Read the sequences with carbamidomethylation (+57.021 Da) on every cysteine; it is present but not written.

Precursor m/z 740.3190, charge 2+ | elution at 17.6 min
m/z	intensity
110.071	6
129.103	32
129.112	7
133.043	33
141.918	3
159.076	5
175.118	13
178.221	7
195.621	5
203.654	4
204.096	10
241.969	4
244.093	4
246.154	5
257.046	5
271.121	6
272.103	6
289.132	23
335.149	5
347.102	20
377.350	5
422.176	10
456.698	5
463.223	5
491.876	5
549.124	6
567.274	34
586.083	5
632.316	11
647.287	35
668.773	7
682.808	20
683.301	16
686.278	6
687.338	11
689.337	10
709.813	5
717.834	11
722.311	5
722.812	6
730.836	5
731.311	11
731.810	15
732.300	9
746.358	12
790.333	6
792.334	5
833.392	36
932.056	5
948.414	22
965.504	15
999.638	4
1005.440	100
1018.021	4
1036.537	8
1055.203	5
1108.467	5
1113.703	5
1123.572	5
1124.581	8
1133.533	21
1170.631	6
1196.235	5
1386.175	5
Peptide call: DACKGDSGGPLSCR [99%]
Molecular formula: C56H94N20O23S2; Monoisotopic mass: 1478.6242 Da; Precursor error: -0.5 ppm; Share of listed intensity explained: 60%; Cleavages seen: 12 of 13; Order taken from the database: P10-L11
Annotation: {"y1+": 175.118, "y2+": 335.149, "y3+": 422.176, "y5+": 632.316, "y6+": 689.337, "y7+": 746.358, "y8+": 833.392, "y9+": 948.414, "y10+": 1005.440, "y11+": 1133.533, "y11++": 567.274, "y12++": 647.287, "y13++": 682.808, "b3+": 347.102, "a2+": 159.076, "prec-H2O++": 731.311, "prec-NH3++": 731.810, "internal CK": 289.132, "imm. R": 129.112, "imm. C(cam)": 133.043}

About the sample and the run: The sample: run type: standard. Fragmented using HCD. The peptides are synthetic standards.